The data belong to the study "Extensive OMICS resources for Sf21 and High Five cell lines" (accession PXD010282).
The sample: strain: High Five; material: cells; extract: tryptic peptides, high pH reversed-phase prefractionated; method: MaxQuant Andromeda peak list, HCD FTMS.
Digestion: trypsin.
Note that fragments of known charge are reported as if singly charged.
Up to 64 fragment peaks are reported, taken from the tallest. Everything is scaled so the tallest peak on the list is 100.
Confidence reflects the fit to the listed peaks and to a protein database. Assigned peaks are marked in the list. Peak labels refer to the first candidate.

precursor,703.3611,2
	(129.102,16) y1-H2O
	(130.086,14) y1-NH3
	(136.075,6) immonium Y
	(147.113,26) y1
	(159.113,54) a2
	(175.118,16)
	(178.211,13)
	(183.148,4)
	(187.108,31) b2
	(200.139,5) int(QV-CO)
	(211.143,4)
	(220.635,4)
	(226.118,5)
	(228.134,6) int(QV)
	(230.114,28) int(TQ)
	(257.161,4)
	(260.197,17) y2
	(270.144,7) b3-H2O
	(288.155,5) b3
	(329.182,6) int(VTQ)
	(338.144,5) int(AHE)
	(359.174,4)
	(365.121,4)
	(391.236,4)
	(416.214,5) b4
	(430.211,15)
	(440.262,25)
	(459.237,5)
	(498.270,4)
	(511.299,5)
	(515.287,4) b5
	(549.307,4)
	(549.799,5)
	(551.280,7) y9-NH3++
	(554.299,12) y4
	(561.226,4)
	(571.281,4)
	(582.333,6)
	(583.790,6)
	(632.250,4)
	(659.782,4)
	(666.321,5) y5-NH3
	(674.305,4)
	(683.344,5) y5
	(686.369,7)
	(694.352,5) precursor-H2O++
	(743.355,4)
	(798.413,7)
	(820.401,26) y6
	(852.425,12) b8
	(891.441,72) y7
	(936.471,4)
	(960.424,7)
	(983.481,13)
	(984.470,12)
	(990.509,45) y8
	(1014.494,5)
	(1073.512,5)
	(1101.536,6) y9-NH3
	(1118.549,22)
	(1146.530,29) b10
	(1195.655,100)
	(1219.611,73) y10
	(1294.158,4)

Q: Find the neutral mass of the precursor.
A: 1404.708 Da = 2 × (m/z − 1.00728).

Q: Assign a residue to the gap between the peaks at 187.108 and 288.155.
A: Gap of 101.047 observed, consistent with residue mass 101.048 for threonine (T).

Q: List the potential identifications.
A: SVTQVAHEMYLK
Est. probability: 0.99

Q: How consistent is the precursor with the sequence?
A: Calculated m/z 703.3608 implies an error of +0.4 ppm.

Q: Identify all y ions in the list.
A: y1, y2, y4, y5, y6, y7, y8 and y10.